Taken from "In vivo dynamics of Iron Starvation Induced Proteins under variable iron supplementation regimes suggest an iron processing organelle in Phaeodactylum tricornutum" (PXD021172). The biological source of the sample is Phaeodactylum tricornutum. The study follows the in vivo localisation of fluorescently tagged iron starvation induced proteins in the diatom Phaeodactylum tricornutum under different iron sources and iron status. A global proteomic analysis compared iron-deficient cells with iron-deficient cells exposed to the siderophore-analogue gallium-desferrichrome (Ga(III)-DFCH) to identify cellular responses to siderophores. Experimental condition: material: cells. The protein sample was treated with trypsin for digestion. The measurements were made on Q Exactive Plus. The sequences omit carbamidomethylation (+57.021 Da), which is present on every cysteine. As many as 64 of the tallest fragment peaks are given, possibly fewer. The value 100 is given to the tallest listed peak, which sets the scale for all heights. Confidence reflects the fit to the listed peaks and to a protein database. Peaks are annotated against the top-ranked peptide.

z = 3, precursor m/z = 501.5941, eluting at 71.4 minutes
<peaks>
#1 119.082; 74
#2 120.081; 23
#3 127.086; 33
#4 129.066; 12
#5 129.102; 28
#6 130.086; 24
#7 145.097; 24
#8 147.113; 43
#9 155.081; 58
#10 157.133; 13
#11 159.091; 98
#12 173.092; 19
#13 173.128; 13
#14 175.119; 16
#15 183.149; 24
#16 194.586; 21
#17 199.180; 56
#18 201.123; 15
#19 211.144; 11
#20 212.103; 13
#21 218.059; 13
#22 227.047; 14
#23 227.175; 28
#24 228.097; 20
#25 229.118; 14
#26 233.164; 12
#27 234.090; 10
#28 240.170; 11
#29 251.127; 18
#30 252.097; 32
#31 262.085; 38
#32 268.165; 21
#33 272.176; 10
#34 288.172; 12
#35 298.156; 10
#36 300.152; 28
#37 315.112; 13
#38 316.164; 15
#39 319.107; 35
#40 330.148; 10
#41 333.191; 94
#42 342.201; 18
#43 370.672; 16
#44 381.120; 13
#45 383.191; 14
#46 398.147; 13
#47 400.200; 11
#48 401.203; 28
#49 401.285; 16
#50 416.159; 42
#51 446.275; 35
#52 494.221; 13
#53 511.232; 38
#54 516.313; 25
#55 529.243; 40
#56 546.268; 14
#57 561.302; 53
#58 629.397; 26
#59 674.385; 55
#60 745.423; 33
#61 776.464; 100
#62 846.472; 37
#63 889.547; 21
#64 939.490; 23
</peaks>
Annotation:
m/z 147.113: y1 +K
m/z 333.191: y2 +W
m/z 446.275: y3 +L
m/z 561.302: y4 +D
m/z 674.385: y5 +L
m/z 745.423: y6 +A
m/z 846.472: y7 +T
m/z 262.085: b2 +TC
m/z 319.107: b3 +G
m/z 416.159: b4 +P
m/z 529.243: b5 +L
m/z 129.102: y1-H2O
m/z 130.086: y1-NH3
m/z 316.164: y2-NH3
m/z 398.147: b4-H2O
m/z 511.232: b5-H2O
m/z 234.090: a2
m/z 268.165: internal GPL
m/z 315.112: internal CGP
m/z 342.201: internal LDL
m/z 401.203: internal TALD
m/z 159.091: imm W
Sequence: TCGPLQTALDLWK
How sure: 99%
Formula: C67H107N17O20S
Monoisotopic mass: 1501.7599 Da
Bonds covered: 11 of 12
Organism: Phaeodactylum tricornutum
Order not shown by the fragments: T1-C2